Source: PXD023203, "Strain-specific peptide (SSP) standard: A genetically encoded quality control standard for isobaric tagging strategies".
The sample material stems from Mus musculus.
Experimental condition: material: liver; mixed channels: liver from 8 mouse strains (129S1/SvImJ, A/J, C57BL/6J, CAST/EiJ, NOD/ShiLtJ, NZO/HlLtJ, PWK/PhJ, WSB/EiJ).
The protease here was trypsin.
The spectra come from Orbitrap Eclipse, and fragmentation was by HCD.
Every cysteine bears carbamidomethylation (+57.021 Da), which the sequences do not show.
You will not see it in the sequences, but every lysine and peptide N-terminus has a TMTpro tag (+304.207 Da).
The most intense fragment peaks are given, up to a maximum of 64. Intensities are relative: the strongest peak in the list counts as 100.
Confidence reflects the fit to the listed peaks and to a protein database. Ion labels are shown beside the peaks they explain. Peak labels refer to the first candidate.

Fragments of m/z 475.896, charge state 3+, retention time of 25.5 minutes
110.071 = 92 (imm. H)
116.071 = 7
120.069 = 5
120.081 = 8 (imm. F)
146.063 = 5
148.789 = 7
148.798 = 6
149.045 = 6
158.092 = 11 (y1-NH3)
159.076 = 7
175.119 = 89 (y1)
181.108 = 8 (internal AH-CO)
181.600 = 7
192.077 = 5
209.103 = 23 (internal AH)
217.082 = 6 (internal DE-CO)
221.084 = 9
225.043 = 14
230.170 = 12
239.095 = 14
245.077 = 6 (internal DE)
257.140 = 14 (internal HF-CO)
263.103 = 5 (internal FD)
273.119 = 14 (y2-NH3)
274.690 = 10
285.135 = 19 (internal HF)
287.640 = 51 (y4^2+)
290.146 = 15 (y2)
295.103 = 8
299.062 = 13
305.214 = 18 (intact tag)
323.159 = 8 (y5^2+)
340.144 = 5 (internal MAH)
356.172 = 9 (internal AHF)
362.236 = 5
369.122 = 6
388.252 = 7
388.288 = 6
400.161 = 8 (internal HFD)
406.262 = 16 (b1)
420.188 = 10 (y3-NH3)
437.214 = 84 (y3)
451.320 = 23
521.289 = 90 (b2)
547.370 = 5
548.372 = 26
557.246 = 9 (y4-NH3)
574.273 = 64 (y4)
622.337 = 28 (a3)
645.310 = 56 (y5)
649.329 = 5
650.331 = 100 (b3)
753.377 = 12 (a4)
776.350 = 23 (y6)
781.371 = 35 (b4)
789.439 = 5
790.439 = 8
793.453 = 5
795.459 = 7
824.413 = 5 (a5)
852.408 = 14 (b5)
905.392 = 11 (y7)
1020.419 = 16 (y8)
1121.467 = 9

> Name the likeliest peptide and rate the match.
TDEMAHFDR
Confidence in the match: 0.99